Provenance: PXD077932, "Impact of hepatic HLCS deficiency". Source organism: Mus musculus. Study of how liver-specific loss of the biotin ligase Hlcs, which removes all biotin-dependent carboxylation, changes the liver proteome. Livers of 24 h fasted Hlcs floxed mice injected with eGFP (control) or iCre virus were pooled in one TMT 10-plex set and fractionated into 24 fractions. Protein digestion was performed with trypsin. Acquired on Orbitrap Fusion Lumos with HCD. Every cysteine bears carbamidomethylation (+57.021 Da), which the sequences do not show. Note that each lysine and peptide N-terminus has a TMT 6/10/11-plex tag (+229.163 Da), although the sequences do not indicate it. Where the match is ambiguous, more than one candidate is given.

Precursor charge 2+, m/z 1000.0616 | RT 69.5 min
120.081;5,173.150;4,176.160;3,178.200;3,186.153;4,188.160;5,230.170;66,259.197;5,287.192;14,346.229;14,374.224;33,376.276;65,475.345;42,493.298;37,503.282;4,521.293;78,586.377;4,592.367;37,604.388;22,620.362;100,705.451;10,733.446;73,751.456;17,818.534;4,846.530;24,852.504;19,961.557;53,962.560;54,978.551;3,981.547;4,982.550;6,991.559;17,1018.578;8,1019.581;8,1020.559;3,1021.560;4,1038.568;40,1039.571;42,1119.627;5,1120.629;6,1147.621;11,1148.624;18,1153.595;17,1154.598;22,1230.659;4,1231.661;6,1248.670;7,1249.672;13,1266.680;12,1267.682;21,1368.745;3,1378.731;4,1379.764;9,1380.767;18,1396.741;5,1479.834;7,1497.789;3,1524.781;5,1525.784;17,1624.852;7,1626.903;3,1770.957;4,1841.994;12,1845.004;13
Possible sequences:
1. GSFVLLDGETFEVK (almost certain, 99%)
Elemental formula: C87[13C]8H149N17[15N]2O27; Precursor error: +0.4 ppm; Measured neutral mass: 1998.109 Da
Annotated peaks:
* 120.081 = imm(F)
* 230.170 = cleaved tag
* 259.197 = a1
* 287.192 = b1
* 346.229 = a2
* 374.224 = b2
* 376.276 = y1
* 475.345 = y2
* 493.298 = a3
* 503.282 = b3-H2O
* 521.293 = b3
* 586.377 = y3-H2O
* 592.367 = a4
* 604.388 = y3
* 620.362 = b4
* 705.451 = a5
* 733.446 = b5
* 751.456 = y4
* 818.534 = a6
* 846.530 = b6
* 852.504 = y5
* 961.557 = b7
* 962.560 = b7 13C
* 981.547 = y6
* 1018.578 = b8
* 1019.581 = b8 13C
* 1020.559 = y7-H2O
* 1021.560 = y7-H2O 13C
* 1038.568 = y7
* 1039.571 = y7 13C
* 1119.627 = a9
* 1120.629 = a9 13C
* 1147.621 = b9
* 1153.595 = y8
* 1154.598 = y8 13C
* 1230.659 = b10-H2O
* 1231.661 = b10-H2O 13C
* 1248.670 = b10
* 1266.680 = y9
* 1379.764 = y10
* 1524.781 = b12